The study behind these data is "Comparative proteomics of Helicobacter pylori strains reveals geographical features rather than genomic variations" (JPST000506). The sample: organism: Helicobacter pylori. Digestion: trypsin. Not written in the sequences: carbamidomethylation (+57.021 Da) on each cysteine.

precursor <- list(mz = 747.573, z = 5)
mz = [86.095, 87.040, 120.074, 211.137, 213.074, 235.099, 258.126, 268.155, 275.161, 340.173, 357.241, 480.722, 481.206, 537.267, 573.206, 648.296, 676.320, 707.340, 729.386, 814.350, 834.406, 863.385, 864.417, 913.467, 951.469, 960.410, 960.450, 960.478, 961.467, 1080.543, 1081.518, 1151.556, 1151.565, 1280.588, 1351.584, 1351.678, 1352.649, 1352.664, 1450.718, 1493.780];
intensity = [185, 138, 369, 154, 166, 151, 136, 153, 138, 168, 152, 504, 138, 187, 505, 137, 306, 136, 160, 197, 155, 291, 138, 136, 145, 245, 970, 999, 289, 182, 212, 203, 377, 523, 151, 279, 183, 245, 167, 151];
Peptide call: VSVVFQSFGFVPIETPHLEYAEALLPDASSDIQK (about even, 60%)
Observed mass: 3732.829 Da
Explained peaks: y9 960.450 | b10-NH3 1081.518 | y10++ 537.267 | imm. L/I 86.095 | b10-H2O 1080.543 | y14++ 729.386 | b27++ 1493.780